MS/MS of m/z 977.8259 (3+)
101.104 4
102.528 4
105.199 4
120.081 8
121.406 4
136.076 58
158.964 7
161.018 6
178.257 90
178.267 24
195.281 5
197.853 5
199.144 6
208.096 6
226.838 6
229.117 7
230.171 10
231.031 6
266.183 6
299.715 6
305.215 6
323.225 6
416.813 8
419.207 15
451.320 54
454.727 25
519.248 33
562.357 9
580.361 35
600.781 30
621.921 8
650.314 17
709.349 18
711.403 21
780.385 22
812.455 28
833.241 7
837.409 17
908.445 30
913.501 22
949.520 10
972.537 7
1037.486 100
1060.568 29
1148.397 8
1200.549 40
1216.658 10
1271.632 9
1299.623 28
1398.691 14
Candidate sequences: {"(+304.21)-W(+31.99)GEAGAEYVVESTGVFTTMEK(+304.21)": "good, 85%"}
Modifications: a TMTpro tag on the N-terminus, dioxidation on W1 and a TMTpro tag on K21; Molecular formula: C118[13C]14H201N25[15N]4O43S; Mass error: +1.8 ppm; Matched intensity: 61%; Bonds covered: 15 of 20; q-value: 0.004; Neutral mass: 2930.456 Da
Peak labels: y1 (451.32) | y2 (580.36) | y3 (711.40) | y4 (812.46) | y5 (913.50) | y6 (1060.57) | y8 (1216.66) | b3 (709.35) | b4 (780.39) | b5 (837.41) | b6 (908.45) | b7 (1037.49) | b8 (1200.55) | b9 (1299.62) | b10 (1398.69) | y2-H2O (562.36) | a9 (1271.63) | internal VV (199.14) | internal VE (229.12) | imm(F) (120.08) | imm(Y) (136.08) | cleaved tag (305.22)

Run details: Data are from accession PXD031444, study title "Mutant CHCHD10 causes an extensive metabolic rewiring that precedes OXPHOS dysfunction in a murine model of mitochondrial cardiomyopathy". The sample under study is from Mus musculus. Conditions of this sample: material: heart. Cleaved with trypsin. Measured on Orbitrap Fusion Lumos (HCD).